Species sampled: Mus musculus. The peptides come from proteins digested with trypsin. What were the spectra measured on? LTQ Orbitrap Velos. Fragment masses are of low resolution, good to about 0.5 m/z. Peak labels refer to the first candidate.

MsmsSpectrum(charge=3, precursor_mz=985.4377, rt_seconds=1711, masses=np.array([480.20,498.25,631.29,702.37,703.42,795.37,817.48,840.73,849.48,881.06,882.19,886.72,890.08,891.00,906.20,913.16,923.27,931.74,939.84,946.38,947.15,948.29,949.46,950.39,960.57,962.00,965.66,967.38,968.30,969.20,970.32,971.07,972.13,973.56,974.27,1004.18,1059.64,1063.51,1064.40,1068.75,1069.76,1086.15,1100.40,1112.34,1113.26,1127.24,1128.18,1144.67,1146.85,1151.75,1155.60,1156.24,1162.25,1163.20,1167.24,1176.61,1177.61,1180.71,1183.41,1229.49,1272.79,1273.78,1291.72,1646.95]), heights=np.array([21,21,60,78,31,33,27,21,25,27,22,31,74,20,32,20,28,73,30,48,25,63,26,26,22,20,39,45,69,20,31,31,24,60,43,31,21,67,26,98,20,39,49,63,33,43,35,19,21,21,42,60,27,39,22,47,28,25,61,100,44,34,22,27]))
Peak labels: y5 631.29; y6 +A 702.37; y7 +D 817.48; y8 +M 948.29; y9 +D 1063.51; y10 +I 1176.61; y11 +D 1291.72; y15++ 913.16; y20++ 1183.41; b16++ 890.08; b17++ +I 946.38; b18++ +D 1004.18; b20++ +MD 1127.24; b16-H2O++ 881.06; y6 M+1 703.42; y8 M+1 949.46; y9 M+1 1064.40; y10 M+1 1177.61
Possible peptides: {"TSGDNDGQKKVQEEFDIDMDAPETER": 0.90}
PTMs: none | Explained intensity: 32% | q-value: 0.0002 | Order taken from the database: T1-D6, G7-V11, Q12-F15, P22-R26